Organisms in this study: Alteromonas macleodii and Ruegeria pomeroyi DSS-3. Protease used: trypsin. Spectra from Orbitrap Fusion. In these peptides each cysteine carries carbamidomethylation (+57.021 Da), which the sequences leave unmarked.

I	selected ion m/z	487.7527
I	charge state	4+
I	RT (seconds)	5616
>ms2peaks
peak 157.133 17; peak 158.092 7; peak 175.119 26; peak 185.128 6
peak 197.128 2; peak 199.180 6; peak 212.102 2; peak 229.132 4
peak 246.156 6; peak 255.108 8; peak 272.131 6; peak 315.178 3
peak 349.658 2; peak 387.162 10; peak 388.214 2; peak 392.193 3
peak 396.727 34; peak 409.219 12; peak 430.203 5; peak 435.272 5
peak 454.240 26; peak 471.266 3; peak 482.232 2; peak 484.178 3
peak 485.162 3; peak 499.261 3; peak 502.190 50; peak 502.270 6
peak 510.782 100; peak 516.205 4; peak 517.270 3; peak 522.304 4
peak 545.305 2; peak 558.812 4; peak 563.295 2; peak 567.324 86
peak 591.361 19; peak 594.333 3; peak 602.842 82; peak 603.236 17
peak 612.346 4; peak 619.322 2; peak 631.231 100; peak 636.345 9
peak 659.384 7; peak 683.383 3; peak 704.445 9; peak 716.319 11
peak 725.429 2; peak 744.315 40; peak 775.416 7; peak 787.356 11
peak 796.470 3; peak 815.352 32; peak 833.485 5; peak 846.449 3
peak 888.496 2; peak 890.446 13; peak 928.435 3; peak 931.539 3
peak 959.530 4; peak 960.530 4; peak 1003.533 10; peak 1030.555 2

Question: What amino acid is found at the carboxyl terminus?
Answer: It is arginine (R).

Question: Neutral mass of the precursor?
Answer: Multiplying (m/z − 1.00728) by 4 gives a neutral mass of 1946.982 Da.

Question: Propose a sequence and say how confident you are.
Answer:
1. DRDDELAILDRNIYAR (0.99)

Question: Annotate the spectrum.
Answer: 157.13 -> internal LA-CO; 158.09 -> y1-NH3; 175.12 -> y1; 185.13 -> internal LA; 229.13 -> y2-NH3; 246.16 -> y2; 255.11 -> b2-NH3; 387.16 -> b3; 388.21 -> y6-NH3++; 392.19 -> y3-NH3; 396.73 -> y6++; 409.22 -> y3; 454.24 -> y7++; 484.18 -> b4-H2O; 485.16 -> b4-NH3; 499.26 -> internal LDRN; 502.19 -> b4; 502.27 -> y8-NH3++; 510.78 -> y8++; 516.21 -> internal RDDE; 522.30 -> y4; 558.81 -> y9-NH3++; 567.32 -> y9++; 594.33 -> y10-NH3++; 602.84 -> y10++; 603.24 -> a5; 619.32 -> y5-NH3; 631.23 -> b5; 636.35 -> y5; 659.38 -> y11++; 716.32 -> a6; 744.32 -> b6; 775.42 -> y6-NH3; 787.36 -> a7; 815.35 -> b7; 890.45 -> y7-NH3; 928.44 -> b8; 1003.53 -> y8-NH3

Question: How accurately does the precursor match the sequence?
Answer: The calculated m/z comes out at 487.7525, for an error of +0.4 ppm.

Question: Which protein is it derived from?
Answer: DNA-directed RNA polymerase subunit beta (rpoB, Q5LMQ5, Ruegeria pomeroyi), residues 978 to 993.

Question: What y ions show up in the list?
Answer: y1, y2, y3, y4, y5, y6, y7, y8, y9, y10 and y11.